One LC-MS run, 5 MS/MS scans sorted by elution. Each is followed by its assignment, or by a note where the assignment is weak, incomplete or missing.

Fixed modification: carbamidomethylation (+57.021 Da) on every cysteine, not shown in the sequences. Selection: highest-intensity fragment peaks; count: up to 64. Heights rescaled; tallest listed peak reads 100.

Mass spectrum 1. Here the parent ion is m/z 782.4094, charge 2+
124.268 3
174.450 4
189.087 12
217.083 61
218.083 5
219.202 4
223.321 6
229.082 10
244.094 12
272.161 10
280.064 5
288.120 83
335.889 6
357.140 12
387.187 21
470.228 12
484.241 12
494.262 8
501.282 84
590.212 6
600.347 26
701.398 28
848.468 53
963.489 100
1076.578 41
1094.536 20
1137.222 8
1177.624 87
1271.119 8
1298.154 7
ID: SEAVTLN(+0.98)FTVPTGAR - 90%
Fragment ions: {"a2": 189.087, "b2": 217.083, "internal-AVT": 272.161, "b3": 288.120, "b4": 387.187, "b5-H2O": 470.228, "y5": 501.282, "y6": 600.347, "y7": 701.398, "y8": 848.468, "y9": 963.489, "y10": 1076.578, "y11": 1177.624}

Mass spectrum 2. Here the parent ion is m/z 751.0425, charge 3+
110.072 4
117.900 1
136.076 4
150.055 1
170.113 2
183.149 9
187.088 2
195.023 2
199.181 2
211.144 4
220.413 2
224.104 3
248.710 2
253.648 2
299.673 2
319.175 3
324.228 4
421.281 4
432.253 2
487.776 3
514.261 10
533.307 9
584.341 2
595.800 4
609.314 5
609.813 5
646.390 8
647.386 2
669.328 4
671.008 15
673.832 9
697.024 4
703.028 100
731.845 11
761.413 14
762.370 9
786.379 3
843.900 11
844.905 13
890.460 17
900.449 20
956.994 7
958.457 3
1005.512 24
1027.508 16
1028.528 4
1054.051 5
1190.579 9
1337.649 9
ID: GSPPILYWFYHEDITLGSR - 99%
Fragment ions: {"Imm-H": 110.072, "Imm-Y": 136.076, "internal-PI-CO": 183.149, "internal-PI": 211.144, "b3-H2O": 224.104, "y3": 319.175, "internal-PIL": 324.228, "internal-PPIL": 421.281, "y4": 432.253, "y9(2+)": 514.261, "y5": 533.307, "internal-PPILY": 584.341, "y10(2+)": 595.800, "y6": 646.390, "y11(2+)": 669.328, "y17(3+)": 703.028, "y7": 761.413, "y12(2+)": 762.370, "y13(2+)": 843.900, "y8": 890.460, "y14(2+)": 900.449, "y15(2+)": 956.994, "y16(2+)": 1005.512, "y9": 1027.508, "y17(2+)": 1054.051, "y10": 1190.579, "y11": 1337.649}

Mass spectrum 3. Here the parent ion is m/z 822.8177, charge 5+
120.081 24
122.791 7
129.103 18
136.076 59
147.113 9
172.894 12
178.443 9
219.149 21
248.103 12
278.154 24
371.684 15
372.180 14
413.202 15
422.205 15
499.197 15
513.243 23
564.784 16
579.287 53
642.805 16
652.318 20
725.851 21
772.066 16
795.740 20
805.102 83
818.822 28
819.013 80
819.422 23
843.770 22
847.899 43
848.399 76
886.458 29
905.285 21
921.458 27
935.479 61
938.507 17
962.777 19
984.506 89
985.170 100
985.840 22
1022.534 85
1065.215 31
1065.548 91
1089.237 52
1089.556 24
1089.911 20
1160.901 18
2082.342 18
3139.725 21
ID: MGLKAQDTAELFFEDIRLPASALLGEEN(+0.98)KGFYYIMK - 25% or MGLKAQ(+0.98)DTAELFFEDIRLPASALLGEENKGFYYIMK - 20% or MGLKAQDTAELFFEDIRLPASALLGEENKGFYYIMK selected as M+1 - 15%
Fragment ions for the first candidate: {"Imm-F": 120.081, "y1-H2O": 129.103, "Imm-Y": 136.076, "y1": 147.113, "y2": 278.154, "parent-NH3(5+)": 819.422, "y22(3+)": 843.770, "y7": 921.458, "y26(3+)": 1022.534, "y27(3+)": 1065.548}

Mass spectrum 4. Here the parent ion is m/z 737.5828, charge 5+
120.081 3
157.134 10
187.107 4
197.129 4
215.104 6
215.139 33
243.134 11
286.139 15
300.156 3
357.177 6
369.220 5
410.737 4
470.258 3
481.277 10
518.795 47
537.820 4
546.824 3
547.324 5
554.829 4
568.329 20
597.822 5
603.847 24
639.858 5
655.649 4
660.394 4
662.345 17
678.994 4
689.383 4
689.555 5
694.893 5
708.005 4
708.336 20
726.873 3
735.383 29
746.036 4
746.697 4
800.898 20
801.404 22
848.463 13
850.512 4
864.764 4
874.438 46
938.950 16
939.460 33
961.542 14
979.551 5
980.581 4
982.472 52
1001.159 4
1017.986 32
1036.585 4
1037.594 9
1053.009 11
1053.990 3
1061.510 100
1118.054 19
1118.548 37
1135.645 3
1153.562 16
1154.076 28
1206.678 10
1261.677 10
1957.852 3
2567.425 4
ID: ELPQERLLIADVAISASEFMFEETRNYVKQR selected as M+1 - 90%
Fragment ions: {"Imm-F": 120.081, "internal-DV-CO": 187.107, "internal-DV": 215.104, "a2": 215.139, "b2": 243.134, "internal-ADV": 286.139, "internal-IAD": 300.156, "internal-ADVA": 357.177, "b8-H2O(2+)": 481.277, "b9-H2O(2+)": 537.820, "b9(2+)": 546.824, "b9(2+) iso1": 547.324, "b11(2+)": 639.858, "y16(3+)": 678.994, "b12(2+)": 689.383, "y17(3+)": 708.005, "y17(3+) iso1": 708.336, "y11-NH3(2+)": 726.873, "y11(2+)": 735.383, "y12(2+)": 800.898, "y12(2+) iso1": 801.404, "b7-H2O": 848.463, "y13(2+)": 874.438, "y14(2+)": 938.950, "y14(2+) iso1": 939.460, "b8-H2O": 961.542, "b8": 979.551, "y15(2+)": 982.472, "y16(2+)": 1017.986, "y17-NH3(2+)": 1053.009, "y17(2+)": 1061.510, "y18(2+)": 1118.054, "y18(2+) iso1": 1118.548, "y19(2+)": 1153.562, "b11-NH3": 1261.677}

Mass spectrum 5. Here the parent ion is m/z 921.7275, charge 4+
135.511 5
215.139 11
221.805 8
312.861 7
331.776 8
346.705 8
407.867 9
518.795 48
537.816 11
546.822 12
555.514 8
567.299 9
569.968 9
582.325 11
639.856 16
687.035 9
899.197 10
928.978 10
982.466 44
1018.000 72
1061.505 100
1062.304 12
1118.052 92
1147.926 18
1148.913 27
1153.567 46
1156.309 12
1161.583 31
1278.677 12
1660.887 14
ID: ELPQERLLIADVAISASEFMFEETRNYVKQR selected as M+1 - 60%
Fragment ions: {"a2": 215.139, "b9-H2O(2+)": 537.816, "b9(2+)": 546.822, "b11(2+)": 639.856, "y15(2+)": 982.466, "y16(2+)": 1018.000, "y17(2+)": 1061.505, "y18(2+)": 1118.052, "y19(2+)": 1153.567}

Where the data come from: Species of origin: Homo sapiens. For digestion, trypsin was used. Method used for fragmentation: HCD.